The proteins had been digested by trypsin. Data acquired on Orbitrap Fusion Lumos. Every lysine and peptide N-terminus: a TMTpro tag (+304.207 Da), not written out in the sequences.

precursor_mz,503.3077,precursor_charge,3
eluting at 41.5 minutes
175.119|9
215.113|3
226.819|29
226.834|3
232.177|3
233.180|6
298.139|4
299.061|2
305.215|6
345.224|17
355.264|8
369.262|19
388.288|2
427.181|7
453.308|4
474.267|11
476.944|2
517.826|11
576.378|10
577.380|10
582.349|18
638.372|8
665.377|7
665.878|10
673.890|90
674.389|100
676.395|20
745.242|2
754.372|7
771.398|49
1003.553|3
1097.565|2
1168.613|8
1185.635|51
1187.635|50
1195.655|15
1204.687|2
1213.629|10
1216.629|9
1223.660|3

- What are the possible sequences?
  KPAEELGR, probability 0.99

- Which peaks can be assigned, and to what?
  y1 (175.12), y3 (345.22), y4 (474.27), y7 (771.40), b1++ (369.26), b3++ (453.31), b4++ (517.83), b5++ (582.35), y2-NH3 (215.11), y7-NH3 (754.37), internal-PAE (298.14), internal-PAEE (427.18), intact tag (305.22)

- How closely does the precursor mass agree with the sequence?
  We calculate m/z 503.3078, so the error is -0.2 ppm.

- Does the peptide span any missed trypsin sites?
  It has none.